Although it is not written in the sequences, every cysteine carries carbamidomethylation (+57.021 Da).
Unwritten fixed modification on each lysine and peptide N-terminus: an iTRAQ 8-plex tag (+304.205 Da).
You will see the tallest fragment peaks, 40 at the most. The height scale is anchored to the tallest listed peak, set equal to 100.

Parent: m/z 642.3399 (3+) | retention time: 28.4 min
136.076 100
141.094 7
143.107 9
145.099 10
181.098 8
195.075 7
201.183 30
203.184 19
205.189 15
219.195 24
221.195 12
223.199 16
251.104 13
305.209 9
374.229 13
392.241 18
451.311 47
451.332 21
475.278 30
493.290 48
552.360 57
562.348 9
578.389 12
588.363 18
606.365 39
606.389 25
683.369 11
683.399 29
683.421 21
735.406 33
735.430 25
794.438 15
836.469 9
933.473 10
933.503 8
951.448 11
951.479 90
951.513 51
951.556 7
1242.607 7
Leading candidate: STLETDYQMTK
Confidence: secure, 99%
Mods: only the fixed ones; Calculated monoisotopic mass: 1924.0073 Da; Precursor mass error: -4.9 ppm; Explained intensity: 60%; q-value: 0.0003; Taxon: Felis catus; Neutral mass: 1923.998 Da; Order not shown by the fragments: Y7-Q8
Annotation: 136.076 is imm Y | 951.479 is b6 | 552.360 is y2 | 493.290 is b2 | 451.311 is y1 | 606.365 is b3 | 475.278 is b2-18 | 683.399 is y3 | 735.430 is b4 | 392.241 is b1 | 588.363 is b3-18 | 794.438 is y4-17 | 578.389 is a3 | 933.473 is b6-18 | 836.469 is b5 | 305.209 is whole tag | 1242.607 is b8

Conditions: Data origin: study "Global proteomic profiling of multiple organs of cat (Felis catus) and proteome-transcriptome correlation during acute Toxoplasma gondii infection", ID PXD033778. Species of origin: Felis catus. Experimental condition: time: 7 days post-infection. Enzyme used for proteolysis: trypsin. Tandem mass spectra were obtained on TripleTOF 5600.